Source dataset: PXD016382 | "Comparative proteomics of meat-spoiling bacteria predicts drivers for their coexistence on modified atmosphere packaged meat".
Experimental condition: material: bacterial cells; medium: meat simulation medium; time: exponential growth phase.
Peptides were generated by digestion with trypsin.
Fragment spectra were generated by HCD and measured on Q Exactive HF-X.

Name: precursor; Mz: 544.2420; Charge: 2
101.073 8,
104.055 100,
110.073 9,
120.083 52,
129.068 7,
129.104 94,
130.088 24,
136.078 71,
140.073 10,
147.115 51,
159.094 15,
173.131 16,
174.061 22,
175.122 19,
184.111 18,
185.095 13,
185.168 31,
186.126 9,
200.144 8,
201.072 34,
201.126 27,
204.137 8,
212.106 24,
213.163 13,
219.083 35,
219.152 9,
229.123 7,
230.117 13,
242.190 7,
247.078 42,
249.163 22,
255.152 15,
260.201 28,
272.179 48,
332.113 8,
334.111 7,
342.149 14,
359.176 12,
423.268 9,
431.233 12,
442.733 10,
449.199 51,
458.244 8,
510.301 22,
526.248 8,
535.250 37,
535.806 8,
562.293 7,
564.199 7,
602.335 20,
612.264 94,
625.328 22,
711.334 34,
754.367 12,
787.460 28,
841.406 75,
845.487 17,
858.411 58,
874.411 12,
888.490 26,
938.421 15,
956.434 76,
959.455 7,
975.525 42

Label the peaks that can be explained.
  147.115 y(1)
  260.201 y(2)
  423.268 y(3)
  510.301 y(4)
  625.328 y(5)
  754.367 y(6)
  841.406 y(7)
  956.434 y(8)
  247.078 b(2)
  334.111 b(3)
  129.104 y(1)-H2O
  130.088 y(1)-NH3
  242.190 y(2)-H2O
  938.421 y(8)-H2O
  219.083 a(2)
  332.113 int. DSE
  104.055 imm(M)
  136.078 imm(Y)

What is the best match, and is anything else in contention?
MDSEDSYLK [99%]

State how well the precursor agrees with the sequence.
Calc. m/z 544.2342, error +14.2 ppm.

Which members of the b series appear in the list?
b2 and b3.

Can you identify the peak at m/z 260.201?
m/z 260.201 is labelled y(2), which refers to the last 2 residues (LK), charge 1+.

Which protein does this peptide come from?
3'-5' exonuclease DinG (dinG, A0A7Z8CY97, Carnobacterium divergens), residues 499 to 507.